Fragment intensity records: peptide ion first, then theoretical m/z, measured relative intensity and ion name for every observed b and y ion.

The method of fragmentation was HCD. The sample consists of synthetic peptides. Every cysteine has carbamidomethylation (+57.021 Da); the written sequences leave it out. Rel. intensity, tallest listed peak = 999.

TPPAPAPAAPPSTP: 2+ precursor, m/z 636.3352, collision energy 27
• (116.0706 470) <y1>
• (199.1077 80) <b2>
• (217.1183 130) <y2>
• (296.1605 20) <b3>
• (367.1976 130) <b4>
• (401.2031 40) <y4>
• (498.2558 599) <y5>
• (535.2875 90) <b6>
• (569.2930 30) <y6>
• (703.3774 90) <b8>
• (737.3828 40) <y8>
• (774.4145 999) <b9>
• (871.4672 50) <b10>
• (905.4727 20) <y10>
• (1055.5520 80) <b12>
• (1156.5997 210) <b13>

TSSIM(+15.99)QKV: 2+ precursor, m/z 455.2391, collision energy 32
• (118.0863 999) <y1>
• (189.0870 613) <b2>
• (246.1812 346) <y2>
• (361.1993 120) <y6++>
• (374.2398 173) <y3>
• (521.2752 799) <y4>
• (634.3593 280) <y5>
• (664.2971 373) <b6>
• (721.3913 866) <y6>
• (808.4233 346) <y7>

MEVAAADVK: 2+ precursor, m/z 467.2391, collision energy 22
• (147.1128 30) <y1>
• (246.1812 150) <y2>
• (261.0904 849) <b2>
• (337.1976 50) <y7++>
• (360.1588 190) <b3>
• (361.2082 20) <y3>
• (431.1959 50) <b4>
• (432.2453 50) <y4>
• (502.2330 20) <b5>
• (503.2824 170) <y5>
• (574.3195 500) <y6>
• (673.3879 999) <y7>
• (688.2971 40) <b7>
• (802.4305 300) <y8>

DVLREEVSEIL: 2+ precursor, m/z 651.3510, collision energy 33
• (132.1019 140) <y1>
• (215.1026 70) <b2>
• (245.1860 240) <y2>
• (371.6901 30) <b6++>
• (421.2243 20) <b7++>
• (464.7404 30) <b8++>
• (484.2878 30) <b4>
• (529.2617 20) <b9++>
• (613.3304 20) <b5>
• (742.3730 190) <b6>
• (841.4414 200) <b7>
• (928.4734 130) <b8>
• (1057.5160 999) <b9>
• (1087.5994 10) <y9>
• (1170.6001 80) <b10>

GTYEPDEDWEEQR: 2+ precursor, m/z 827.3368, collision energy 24
• (159.0764 20) <b2>
• (175.1190 30) <y1>
• (303.1775 50) <y2>
• (322.1397 120) <b3>
• (432.2201 60) <y3>
• (451.1823 210) <b4>
• (561.2627 70) <y4>
• (602.2493 569) <y9++>
• (666.7706 50) <y10++>
• (747.3420 80) <y5>
• (748.3022 40) <y11++>
• (792.3046 20) <b7>
• (862.3690 70) <y6>
• (991.4116 50) <y7>
• (1106.4385 50) <y8>
• (1203.4912 999) <y9>
• (1332.5338 70) <y10>
• (1495.5972 10) <y11>

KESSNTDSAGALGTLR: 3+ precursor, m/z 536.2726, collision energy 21
• (175.1190 20) <y1>
• (280.1818 110) <y5++>
• (288.2030 20) <y2>
• (315.7003 30) <y6++>
• (344.2110 50) <y7++>
• (379.7296 30) <y8++>
• (381.6669 30) <b7++>
• (389.2507 70) <y3>
• (423.2456 20) <y9++>
• (425.1829 60) <b8++>
• (446.2722 999) <y4>
• (460.7014 40) <b9++>
• (489.2122 140) <b10++>
• (524.7307 250) <b11++>
• (546.2518 20) <b5>
• (559.3562 380) <y5>
• (581.2728 120) <b12++>
• (609.7835 20) <b13++>
• (630.3933 80) <y6>
• (647.2995 20) <b6>
• (687.4148 330) <y7>
• (758.4519 40) <y8>
• (762.3264 60) <b7>
• (845.4839 40) <y9>
• (849.3585 60) <b8>
• (920.3956 70) <b9>
• (977.4171 110) <b10>
• (1048.4541 260) <b11>